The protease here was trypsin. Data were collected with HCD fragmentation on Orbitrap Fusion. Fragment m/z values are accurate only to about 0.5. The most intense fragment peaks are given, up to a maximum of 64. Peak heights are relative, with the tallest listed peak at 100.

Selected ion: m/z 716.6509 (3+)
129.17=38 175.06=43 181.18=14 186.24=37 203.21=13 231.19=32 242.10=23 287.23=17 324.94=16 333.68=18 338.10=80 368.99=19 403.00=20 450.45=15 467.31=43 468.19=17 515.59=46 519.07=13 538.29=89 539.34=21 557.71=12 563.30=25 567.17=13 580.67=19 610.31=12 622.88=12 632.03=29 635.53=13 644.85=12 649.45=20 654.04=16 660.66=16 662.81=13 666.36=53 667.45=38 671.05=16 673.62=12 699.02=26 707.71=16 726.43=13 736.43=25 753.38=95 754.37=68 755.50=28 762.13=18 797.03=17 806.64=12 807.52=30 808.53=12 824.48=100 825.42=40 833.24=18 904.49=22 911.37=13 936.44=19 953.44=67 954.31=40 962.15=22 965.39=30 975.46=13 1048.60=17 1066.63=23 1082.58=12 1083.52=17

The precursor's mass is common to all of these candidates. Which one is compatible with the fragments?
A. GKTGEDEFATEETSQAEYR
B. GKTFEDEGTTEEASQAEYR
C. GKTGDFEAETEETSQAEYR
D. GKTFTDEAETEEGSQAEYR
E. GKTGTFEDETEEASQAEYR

The answer is B. b and y ions matched in the spectrum: 11 for A, 18 for B, 13 for C, 11 for D and 15 for E.

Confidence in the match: 99%
Peak identities: [(175.06, "y(1)+"), (186.24, "b(2)+"), (287.23, "b(3)+"), (333.68, "y(5)++"), (338.10, "y(2)+"), (467.31, "y(3)+"), (468.19, "y(3)+ iso1"), (538.29, "y(4)+"), (539.34, "y(4)+ iso1"), (563.30, "b(5)+"), (654.04, "b(12)-H2O++"), (666.36, "y(5)+"), (753.38, "y(6)+"), (797.03, "b(15)-H2O++"), (824.48, "y(7)+"), (825.42, "y(7)+ iso1"), (936.44, "y(8)-NH3+"), (953.44, "y(8)+"), (954.31, "y(8)+ iso1"), (965.39, "b(9)+"), (1066.63, "b(10)+"), (1082.58, "y(9)+")]